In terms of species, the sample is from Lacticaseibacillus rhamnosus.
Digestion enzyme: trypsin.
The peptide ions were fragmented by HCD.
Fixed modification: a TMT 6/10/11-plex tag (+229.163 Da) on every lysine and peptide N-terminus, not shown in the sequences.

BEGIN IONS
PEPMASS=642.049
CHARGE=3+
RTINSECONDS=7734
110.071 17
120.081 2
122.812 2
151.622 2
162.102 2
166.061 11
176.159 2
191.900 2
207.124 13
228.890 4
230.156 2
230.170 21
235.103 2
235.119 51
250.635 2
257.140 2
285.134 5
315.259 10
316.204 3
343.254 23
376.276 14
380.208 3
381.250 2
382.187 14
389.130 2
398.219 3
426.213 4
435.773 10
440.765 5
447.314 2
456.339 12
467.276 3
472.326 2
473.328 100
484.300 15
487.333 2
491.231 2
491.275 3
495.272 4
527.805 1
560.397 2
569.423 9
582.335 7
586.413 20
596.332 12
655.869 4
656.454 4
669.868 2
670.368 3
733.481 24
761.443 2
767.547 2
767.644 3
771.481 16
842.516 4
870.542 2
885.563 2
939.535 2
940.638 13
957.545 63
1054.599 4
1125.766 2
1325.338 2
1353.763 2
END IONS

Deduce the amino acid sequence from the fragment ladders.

At charge 3+, a precursor m/z of 642.049 gives a neutral mass of 1923.125 Da.

Start at 19.018 (water plus a proton) and follow the y series from the C-terminus:
y1 376.276: +357.258 = K(+229.16)
y2 473.328: +97.052 = P
y3 586.413: +113.085 = L/I
y4 733.481: +147.068 = F
y5 870.542: +137.061 = H
Last y ion to MH+: 1053.59 = an unresolved gap

b series, read from the N-terminus, beginning at a proton (1.007):
b1 343.254: +342.247 = L/I with the terminal +229.16
b2 456.339: +113.085 = L/I
b3 569.423: +113.084 = L/I
b4 656.454: +87.031 = S
b5 771.481: +115.027 = D
b6 842.516: +71.035 = A
b7 957.545: +115.029 = D
b8 1054.599: +97.054 = P

Record: peptide ILLSDADPHFIPK, matched; mass 1923.124 Da, calculated. The mass differences alone cannot distinguish L from I.

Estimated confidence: 99%
Fragment annotation: 376.28: y1, 473.33: y2, 586.41: y3, 733.48: y4, 870.54: y5, 435.77: y5^2+, 484.30: y6^2+, 343.25: b1, 456.34: b2, 569.42: b3, 656.45: b4, 771.48: b5, 842.52: b6, 957.55: b7, 1054.60: b8, 596.33: b9^2+, 669.87: b10^2+, 939.54: b7-18, 315.26: a1, 207.12: int(PH-28), 235.12: int(PH), 257.14: int(HF-28), 285.13: int(HF), 382.19: int(PHF), 389.13: int(SDAD), 398.22: int(HFI), 495.27: int(PHFI), 110.07: imm. H, 120.08: imm. F, 230.17: tag ion, 670.37: b10^2+ 13C